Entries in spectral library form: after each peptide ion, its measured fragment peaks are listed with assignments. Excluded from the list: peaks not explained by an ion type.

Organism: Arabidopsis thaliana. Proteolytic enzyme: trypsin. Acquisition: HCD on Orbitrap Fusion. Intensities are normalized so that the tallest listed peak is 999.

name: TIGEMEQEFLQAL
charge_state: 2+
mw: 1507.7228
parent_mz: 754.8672
moz: [101.07, 120.08, 132.10, 172.11, 187.14, 200.10, 203.14, 215.14, 233.16, 240.10, 242.15, 258.11, 261.09, 261.16, 272.16, 313.19, 318.11, 331.20, 369.14, 387.15, 389.15, 389.22, 401.20, 447.16, 514.23, 518.19, 643.28, 661.29, 789.34, 900.38, 918.39, 1047.45, 1065.46]
intensity: [310, 922, 716, 112, 999, 178, 825, 331, 120, 90, 464, 227, 104, 125, 93, 449, 93, 118, 80, 72, 115, 92, 136, 103, 81, 104, 104, 81, 107, 200, 412, 167, 232]
ann: ["imm Q", "imm F", "y1", "internal-QA-CO", "a2", "internal-QA", "y2", "b2", "internal-FL-CO", "internal-EQ-H2O", "internal-LQ", "internal-EQ", "internal-EM", "internal-FL", "b3", "y3-H2O", "internal-GEM", "y3", "internal-EQE-H2O", "internal-EQE", "internal-MEQ", "internal-FLQ", "b4", "internal-GEME", "b5-H2O", "internal-EMEQ", "b6-H2O", "b6", "b7", "b8-H2O", "b8", "b9-H2O", "b9"]
Estimated probability: 0.99

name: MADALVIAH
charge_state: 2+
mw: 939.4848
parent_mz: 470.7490
moz: [86.10, 104.05, 110.07, 156.08, 157.13, 159.08, 175.09, 185.13, 185.17, 187.07, 203.09, 209.10, 213.16, 227.11, 258.11, 284.20, 300.16, 318.11, 326.24, 340.20, 371.19, 389.15, 397.28, 399.23, 439.27, 502.24, 552.35, 623.39, 738.42, 809.45]
intensity: [117, 999, 203, 842, 28, 44, 885, 55, 51, 108, 297, 77, 76, 683, 160, 79, 316, 326, 52, 404, 138, 60, 27, 290, 224, 41, 126, 82, 175, 164]
ann: ["imm L/I", "imm M", "imm H", "y1", "internal-AL-CO", "internal-AD-CO", "a2", "internal-AL", "internal-LV-CO", "internal-AD", "b2", "y2-H2O", "internal-LV", "y2", "internal-ADA", "internal-ALV", "internal-DAL", "b3", "internal-LVI", "y3", "internal-ADAL", "b4", "internal-ALVI", "internal-DALV", "y4", "b5", "y5", "y6", "y7", "y8"]
Estimated probability: 0.99

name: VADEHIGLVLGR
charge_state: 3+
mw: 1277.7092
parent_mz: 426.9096
moz: [110.07, 143.12, 171.11, 175.12, 232.14, 249.10, 267.11, 345.22, 382.14, 432.77, 444.29, 453.17, 590.33, 614.40, 727.48]
intensity: [471, 205, 157, 208, 120, 200, 136, 185, 237, 194, 213, 224, 167, 999, 726]
ann: ["imm H", "a2", "b2", "y1", "y2", "internal-EH-H2O", "internal-EH", "y3", "internal-DEH", "y8(2+)", "y4", "internal-ADEH", "y11(2+)", "y6", "y7"]
Estimated probability: 0.99

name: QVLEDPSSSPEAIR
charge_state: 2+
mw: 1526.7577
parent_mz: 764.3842
moz: [175.12, 185.09, 185.16, 200.14, 210.12, 211.11, 213.16, 215.14, 227.10, 228.13, 243.13, 245.08, 288.20, 298.14, 323.21, 324.19, 340.15, 341.22, 358.16, 359.24, 452.25, 470.26, 472.25, 567.28, 585.33, 672.37, 759.40, 846.43, 943.48, 1058.51, 1169.54, 1170.54, 1187.56, 1283.62, 1300.64]
intensity: [97, 31, 20, 525, 164, 43, 24, 35, 20, 352, 140, 36, 30, 18, 96, 144, 38, 101, 154, 74, 55, 38, 61, 199, 137, 82, 99, 90, 999, 169, 24, 56, 94, 17, 108]
ann: ["y1", "internal-PS", "internal-VL-CO", "a2", "b2-H2O", "b2-NH3", "internal-VL", "internal-LE-CO", "internal-PE", "b2", "internal-LE", "internal-ED", "y2", "internal-PEA", "b3-H2O", "b3-NH3", "internal-LED-H2O", "b3", "internal-LED", "y3", "b4-H2O", "b4", "y9(2+)", "b5-H2O", "y5", "y6", "y7", "y8", "y9", "y10", "b11", "y11-NH3", "y11", "y12-NH3", "y12"]
Estimated probability: 0.99

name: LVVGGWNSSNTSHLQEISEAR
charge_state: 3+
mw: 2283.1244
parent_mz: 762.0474
moz: [159.09, 185.16, 213.16, 246.16, 462.23, 575.32, 704.36, 736.37, 779.88, 828.38, 832.41, 836.90, 929.94, 945.50, 949.92, 958.44, 978.44, 986.96, 1027.97, 1036.49, 1082.56, 1169.58, 1384.68, 1471.71]
intensity: [354, 999, 884, 309, 369, 204, 150, 310, 369, 251, 322, 494, 250, 304, 140, 315, 331, 909, 209, 671, 275, 259, 152, 169]
ann: ["imm W", "a2", "b2", "y2", "y4", "y5", "y6", "y13(2+)", "y14(2+)", "y15-NH3(2+)", "y7", "y15(2+)", "y16(2+)", "y8", "y17-NH3(2+)", "y17(2+)", "y18-NH3(2+)", "y18(2+)", "y19-NH3(2+)", "y19(2+)", "y9", "y10", "y12", "y13"]
Estimated probability: 0.99